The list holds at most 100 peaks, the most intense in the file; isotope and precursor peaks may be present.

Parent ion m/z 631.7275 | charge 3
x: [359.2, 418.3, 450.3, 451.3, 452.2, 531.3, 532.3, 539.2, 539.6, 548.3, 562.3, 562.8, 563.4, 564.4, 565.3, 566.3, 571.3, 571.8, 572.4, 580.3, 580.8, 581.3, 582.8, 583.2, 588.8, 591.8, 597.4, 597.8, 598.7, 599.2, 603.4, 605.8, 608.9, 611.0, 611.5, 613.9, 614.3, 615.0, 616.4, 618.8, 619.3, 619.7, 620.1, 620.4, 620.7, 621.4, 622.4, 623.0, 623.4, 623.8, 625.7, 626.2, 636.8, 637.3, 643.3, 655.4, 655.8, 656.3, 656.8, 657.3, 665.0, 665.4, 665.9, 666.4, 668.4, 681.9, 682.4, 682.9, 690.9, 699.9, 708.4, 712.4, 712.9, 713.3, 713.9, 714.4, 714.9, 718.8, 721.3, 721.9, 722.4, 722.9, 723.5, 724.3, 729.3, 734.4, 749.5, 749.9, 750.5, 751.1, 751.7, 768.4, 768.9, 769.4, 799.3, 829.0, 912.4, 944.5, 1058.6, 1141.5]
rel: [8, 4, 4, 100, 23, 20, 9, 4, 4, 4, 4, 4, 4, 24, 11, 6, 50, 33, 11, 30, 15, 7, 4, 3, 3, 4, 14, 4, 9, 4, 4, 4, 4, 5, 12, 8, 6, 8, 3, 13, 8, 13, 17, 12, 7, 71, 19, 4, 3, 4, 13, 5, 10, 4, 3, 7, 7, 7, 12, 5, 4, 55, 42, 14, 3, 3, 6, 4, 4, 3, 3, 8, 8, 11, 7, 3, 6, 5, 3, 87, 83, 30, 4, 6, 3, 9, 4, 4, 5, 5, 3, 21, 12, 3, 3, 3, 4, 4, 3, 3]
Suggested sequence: (+304.21)-LLPTNTNTLGLK(+304.21) - high, 99%
Modifications: a TMTpro tag on the N-terminus and a TMTpro tag on K12 | Molecular formula: C73[13C]14H151N17[15N]4O24 | Calculated monoisotopic mass: 1892.1592 Da | Bond coverage: 7 of 11
Assigned peaks: [(451.3, "y1"), (452.2, "y1 isotope"), (531.3, "b2"), (532.3, "b2 isotope"), (564.4, "y2"), (565.3, "y2 isotope"), (571.3, "b8-H2O^2"), (580.3, "b8^2"), (621.4, "y3"), (622.4, "y3 isotope"), (625.7, "precursor-H2O^3"), (636.8, "b9^2"), (665.4, "b10^2"), (712.9, "b11-H2O^2"), (721.9, "b11^2"), (734.4, "y4"), (944.5, "b6"), (1058.6, "b7")]

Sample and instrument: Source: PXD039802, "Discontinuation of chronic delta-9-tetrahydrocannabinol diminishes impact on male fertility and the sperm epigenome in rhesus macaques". The biological material was derived from Macaca mulatta. Recorded for this sample: run type: fraction series; material: seminal fluid; mixed conditions: pre-THC, moderate THC, heavy THC and post-discontinuation samples plus pooled reference. Protease: trypsin. The instrument used was Orbitrap Fusion. Fragments were measured at unit resolution, so match them within 0.5 m/z.